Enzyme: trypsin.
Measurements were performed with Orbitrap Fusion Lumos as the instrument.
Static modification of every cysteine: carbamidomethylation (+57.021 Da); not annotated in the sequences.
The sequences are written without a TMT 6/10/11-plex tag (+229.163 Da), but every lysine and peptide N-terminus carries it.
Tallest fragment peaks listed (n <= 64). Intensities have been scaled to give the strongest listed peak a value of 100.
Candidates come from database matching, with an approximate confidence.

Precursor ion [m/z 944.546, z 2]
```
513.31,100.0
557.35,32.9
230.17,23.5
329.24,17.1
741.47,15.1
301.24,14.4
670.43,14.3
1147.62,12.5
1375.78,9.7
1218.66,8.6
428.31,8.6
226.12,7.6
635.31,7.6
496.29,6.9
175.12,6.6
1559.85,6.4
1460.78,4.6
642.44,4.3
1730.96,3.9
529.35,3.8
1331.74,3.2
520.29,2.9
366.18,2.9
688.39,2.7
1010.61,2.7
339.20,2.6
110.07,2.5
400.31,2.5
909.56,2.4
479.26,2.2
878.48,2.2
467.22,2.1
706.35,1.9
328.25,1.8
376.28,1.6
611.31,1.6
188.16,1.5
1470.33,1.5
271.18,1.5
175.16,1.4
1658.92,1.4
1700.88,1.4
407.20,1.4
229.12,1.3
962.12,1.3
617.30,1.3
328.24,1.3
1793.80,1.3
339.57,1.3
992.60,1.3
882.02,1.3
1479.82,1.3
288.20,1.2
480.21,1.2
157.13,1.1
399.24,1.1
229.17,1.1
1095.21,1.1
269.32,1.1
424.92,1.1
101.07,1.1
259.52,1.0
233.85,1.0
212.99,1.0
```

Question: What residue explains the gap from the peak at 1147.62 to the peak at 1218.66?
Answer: A gap of 71.04 fits alanine (A), residue mass 71.04.

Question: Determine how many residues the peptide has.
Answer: Number of residues: 15.

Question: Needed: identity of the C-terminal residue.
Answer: The residue is arginine (R).

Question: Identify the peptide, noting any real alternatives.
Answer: VVEIAPATHLDPQLR
ID confidence: very strong, 99%

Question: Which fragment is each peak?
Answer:
y1+: 175.12
y2+: 288.20
y4+: 513.31
y7+: 878.48
y10+: 1147.62
y11+: 1218.66
y12+: 1331.74
y13+: 1460.78
y14+: 1559.85
b1+: 329.24
b2+: 428.31
b3+: 557.35
b4+: 670.43
b5+: 741.47
b7+: 909.56
b8+: 1010.61
b11+: 1375.78
b11++: 688.39
y2-NH3+: 271.18
y3-NH3+: 399.24
y4-NH3+: 496.29
y5-NH3+: 611.31
b8-H2O+: 992.60
a1+: 301.24
a2+: 400.31
a3+: 529.35
a4+: 642.44
int PQ: 226.12
int VE: 229.12
int PQL: 339.20
int HLD: 366.18
int PATH: 407.20
int THLD: 467.22
int PATHL: 520.29
int PATHLD: 635.31
imm(Q): 101.07
imm(H): 110.07
whole tag: 230.17

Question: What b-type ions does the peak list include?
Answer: b1, b2, b3, b4, b5, b7, b8 and b11.